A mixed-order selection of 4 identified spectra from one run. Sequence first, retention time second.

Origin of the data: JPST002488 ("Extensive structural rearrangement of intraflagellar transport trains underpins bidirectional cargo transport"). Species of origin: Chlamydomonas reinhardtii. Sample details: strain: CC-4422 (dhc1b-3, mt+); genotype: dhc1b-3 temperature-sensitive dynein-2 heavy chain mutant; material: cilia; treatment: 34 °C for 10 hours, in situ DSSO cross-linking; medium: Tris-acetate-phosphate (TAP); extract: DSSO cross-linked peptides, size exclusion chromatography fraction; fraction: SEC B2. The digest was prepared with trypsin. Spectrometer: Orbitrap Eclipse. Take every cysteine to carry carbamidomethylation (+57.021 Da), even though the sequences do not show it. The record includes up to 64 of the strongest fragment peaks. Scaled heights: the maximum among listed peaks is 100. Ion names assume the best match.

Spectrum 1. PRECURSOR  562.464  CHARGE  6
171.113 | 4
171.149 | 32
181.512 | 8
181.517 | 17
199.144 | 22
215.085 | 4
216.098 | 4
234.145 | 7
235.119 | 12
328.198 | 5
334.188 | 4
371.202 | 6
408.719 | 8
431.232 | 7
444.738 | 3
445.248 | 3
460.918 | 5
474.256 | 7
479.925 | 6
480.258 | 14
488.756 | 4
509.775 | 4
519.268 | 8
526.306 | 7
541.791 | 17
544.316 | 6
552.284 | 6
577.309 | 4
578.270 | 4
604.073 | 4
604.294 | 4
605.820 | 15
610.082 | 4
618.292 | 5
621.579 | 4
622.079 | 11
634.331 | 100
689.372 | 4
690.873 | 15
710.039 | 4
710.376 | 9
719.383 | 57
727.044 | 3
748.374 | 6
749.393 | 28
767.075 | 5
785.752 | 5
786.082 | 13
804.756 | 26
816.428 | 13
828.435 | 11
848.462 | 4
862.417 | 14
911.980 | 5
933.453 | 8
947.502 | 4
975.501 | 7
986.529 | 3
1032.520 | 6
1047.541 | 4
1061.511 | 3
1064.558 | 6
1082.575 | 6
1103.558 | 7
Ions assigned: 234.145 [y2 +SK] | 749.393 [y6] | 848.462 [y7 +V] | 1082.575 [y9 +PH] | 541.791 [y9^2] | 577.309 [y10^2 +A] | 605.820 [y11^2 +G] | 634.331 [y12^2 +G] | 690.873 [y13^2 +L] | 460.918 [y13^3] | 719.383 [y14^2 +G] | 479.925 [y14^3] | 911.980 [y19^2] | 947.502 [y20^2 +A] | 1064.558 [y22^2 +PH] | 710.039 [y22^3] | 785.752 [y25^3 +GGL] | 804.756 [y26^3 +G] | 828.435 [y27^3 +A] | 199.144 [b2 +VV] | 431.232 [b4 +MT] | 544.316 [b5 +L] | 816.428 [b8 +SQG] | 710.376 [y14-18^2] | 526.306 [b5-18] | 171.149 [a2] | 171.113 [internal-GL] | 216.098 [internal-SQ] | 235.119 [internal-PH] | 334.188 [internal-PHV] | 445.248 [internal-VMTL]
Matches:
* VVMTLSQGAAGGGLPHAASGGIGLGGAPHVPFRDSK [99%]
RT: 20.5 min

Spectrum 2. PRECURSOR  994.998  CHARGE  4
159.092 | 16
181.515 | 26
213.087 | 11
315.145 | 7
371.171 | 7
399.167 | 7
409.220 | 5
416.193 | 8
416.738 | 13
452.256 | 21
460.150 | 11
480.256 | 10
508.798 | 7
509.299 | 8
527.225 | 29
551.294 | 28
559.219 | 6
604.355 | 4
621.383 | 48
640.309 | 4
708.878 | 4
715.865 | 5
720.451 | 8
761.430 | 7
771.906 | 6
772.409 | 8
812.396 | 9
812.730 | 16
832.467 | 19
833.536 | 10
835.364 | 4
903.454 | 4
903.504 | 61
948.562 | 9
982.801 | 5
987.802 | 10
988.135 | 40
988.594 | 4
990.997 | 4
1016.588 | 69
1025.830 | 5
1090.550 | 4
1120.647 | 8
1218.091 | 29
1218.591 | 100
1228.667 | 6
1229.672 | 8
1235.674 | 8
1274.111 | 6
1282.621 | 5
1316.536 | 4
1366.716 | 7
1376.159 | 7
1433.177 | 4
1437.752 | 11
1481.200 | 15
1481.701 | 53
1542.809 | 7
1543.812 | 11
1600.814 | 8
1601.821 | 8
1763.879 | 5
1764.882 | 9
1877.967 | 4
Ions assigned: 621.383 [y5] | 720.451 [y6 +V] | 833.536 [y7 +L] | 948.562 [y8 +D] | 1120.647 [y10 +TA] | 1235.674 [y11 +D] | 1366.716 [y12 +M] | 1437.752 [y13 +A] | 1600.814 [y14 +Y] | 1763.879 [y15 +Y] | 1218.091 [y21^2] | 812.396 [y21^3] | 1481.200 [y25^2] | 987.802 [y25^3] | 409.220 [b4] | 480.256 [b5 +A] | 551.294 [b6 +A] | 761.430 [b8 +PL] | 832.467 [b9 +A] | 416.738 [b9^2] | 903.504 [b10 +A] | 452.256 [b10^2] | 1016.588 [b11 +L] | 508.798 [b11^2] | 1228.667 [b13 +PD] | 1542.809 [b15 +WQ] | 771.906 [b15^2] | 604.355 [y5-17] | 988.594 [a11] | 213.087 [internal-PD] | 315.145 [internal-WQ] | 399.167 [internal-PDW] | 460.150 [internal-PCSD] | 527.225 [internal-PDWQ] | 559.219 [internal-PCSDV] | 159.092 [imm W] | 509.299 [b11^2+i] | 772.409 [b15^2+i] | 812.730 [y21^3+i] | 1229.672 [b13+i] | 1543.812 [b15+i] | 1601.821 [y14+i] | 1764.882 [y15+i]
Matches:
* SALHAAPLAALPDWQPCSDVLYYAMDTADLVPLHVR [99%]
RT: 74.0 min

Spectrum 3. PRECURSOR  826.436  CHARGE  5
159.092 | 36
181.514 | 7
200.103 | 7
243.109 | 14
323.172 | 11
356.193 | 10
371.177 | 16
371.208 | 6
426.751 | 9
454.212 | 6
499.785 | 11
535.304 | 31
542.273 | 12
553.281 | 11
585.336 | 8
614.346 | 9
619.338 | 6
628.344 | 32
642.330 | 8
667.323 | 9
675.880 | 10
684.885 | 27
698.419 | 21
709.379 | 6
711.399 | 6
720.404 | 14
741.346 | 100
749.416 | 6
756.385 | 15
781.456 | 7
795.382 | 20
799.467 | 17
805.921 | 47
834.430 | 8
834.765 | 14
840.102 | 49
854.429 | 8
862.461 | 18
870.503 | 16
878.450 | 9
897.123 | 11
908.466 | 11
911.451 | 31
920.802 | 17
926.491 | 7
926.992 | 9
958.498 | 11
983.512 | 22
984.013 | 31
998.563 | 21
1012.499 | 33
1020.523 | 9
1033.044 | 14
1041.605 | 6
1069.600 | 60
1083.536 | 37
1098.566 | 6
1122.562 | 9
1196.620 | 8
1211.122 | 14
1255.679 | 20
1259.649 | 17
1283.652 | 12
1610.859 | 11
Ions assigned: 741.346 [y6] | 371.177 [y6^2] | 854.429 [y7 +I] | 911.451 [y8 +G] | 1012.499 [y9 +T] | 1083.536 [y10 +A] | 542.273 [y10^2] | 1196.620 [y11 +I] | 1283.652 [y12 +S] | 642.330 [y12^2] | 756.385 [y14^2 +DL] | 862.461 [y16^2 +IV] | 926.491 [y17^2 +Q] | 983.512 [y18^2 +N] | 1033.044 [y19^2 +V] | 1098.566 [y20^2 +M] | 1211.122 [y22^2 +PQ] | 840.102 [y23^3 +P] | 897.123 [y25^3 +GN] | 920.802 [y26^3 +A] | 958.498 [y27^3 +L] | 1020.523 [y28^3 +W] | 585.336 [b5] | 698.419 [b6 +L] | 799.467 [b7 +T] | 870.503 [b8 +A] | 998.563 [b9 +Q] | 499.785 [b9^2] | 1069.600 [b10 +A] | 535.304 [b10^2] | 1255.679 [b11 +W] | 628.344 [b11^2] | 684.885 [b12^2 +L] | 720.404 [b13^2 +A] | 1610.859 [b15 +GN] | 781.456 [b7-18] | 426.751 [b8-18^2] | 619.338 [b11-18^2] | 675.880 [b12-18^2] | 711.399 [b13-18^2] | 1041.605 [a10] | 200.103 [internal-AQ] | 243.109 [internal-NQ] | 323.172 [internal-PPQ] | 356.193 [internal-NQI] | 371.208 [internal-AWL] | 454.212 [internal-PPQM] | 553.281 [internal-PPQMV] | 667.323 [internal-PPQMVN] | 159.092 [imm W] | 926.992 [y17^2+i] | 984.013 [y18^2+i]
Matches:
* SRLDLLTAQAWLAGNPPQMVNQIVDLSIATGIPCAHTR [99%]
RT: 78.8 min

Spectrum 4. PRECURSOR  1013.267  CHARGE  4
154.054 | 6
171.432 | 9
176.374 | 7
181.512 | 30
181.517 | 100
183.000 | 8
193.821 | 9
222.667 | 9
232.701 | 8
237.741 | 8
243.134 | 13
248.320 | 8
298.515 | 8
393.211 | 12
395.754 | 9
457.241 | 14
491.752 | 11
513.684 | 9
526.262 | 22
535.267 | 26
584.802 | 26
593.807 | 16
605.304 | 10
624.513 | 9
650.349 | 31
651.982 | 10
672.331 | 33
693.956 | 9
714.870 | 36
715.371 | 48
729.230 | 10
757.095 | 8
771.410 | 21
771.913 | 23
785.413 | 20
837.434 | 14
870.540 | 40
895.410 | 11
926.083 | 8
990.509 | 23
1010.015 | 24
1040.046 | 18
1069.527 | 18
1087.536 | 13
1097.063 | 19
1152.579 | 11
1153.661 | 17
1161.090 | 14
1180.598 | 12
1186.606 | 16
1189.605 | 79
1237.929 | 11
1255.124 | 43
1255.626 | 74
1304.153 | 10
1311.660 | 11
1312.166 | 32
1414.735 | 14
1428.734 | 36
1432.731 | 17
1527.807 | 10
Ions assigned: 870.540 [y8] | 1153.661 [y11 +PAD] | 1414.735 [y13 +TC] | 1527.807 [y14 +I] | 990.509 [y18^2] | 1040.046 [y19^2 +V] | 1097.063 [y20^2 +N] | 1161.090 [y21^2 +Q] | 1189.605 [y22^2 +G] | 1255.124 [y23^2 +M] | 1311.660 [y24^2 +I] | 1432.731 [y26^2 +LE] | 672.331 [b6] | 785.413 [b7 +I] | 393.211 [b7^2] | 457.241 [b8^2 +Q] | 1087.536 [b10 +SS] | 1186.606 [b11 +V] | 593.807 [b11^2] | 650.349 [b12^2 +L] | 1428.734 [b13 +E] | 714.870 [b13^2] | 771.410 [b14^2 +I] | 1180.598 [b22^2] | 837.434 [y15-17^2] | 1152.579 [y21-17^2] | 491.752 [b9-18^2] | 1069.527 [b10-18] | 535.267 [b10-18^2] | 584.802 [b11-18^2] | 243.134 [internal-LE] | 715.371 [b13^2+i] | 771.913 [b14^2+i] | 1255.626 [y23^2+i] | 1312.166 [y24^2+i]
Matches:
* RITDADIQSSVLEIMGQNVSTTYITCPADPNKTLGIK [99%]
RT: 54.8 min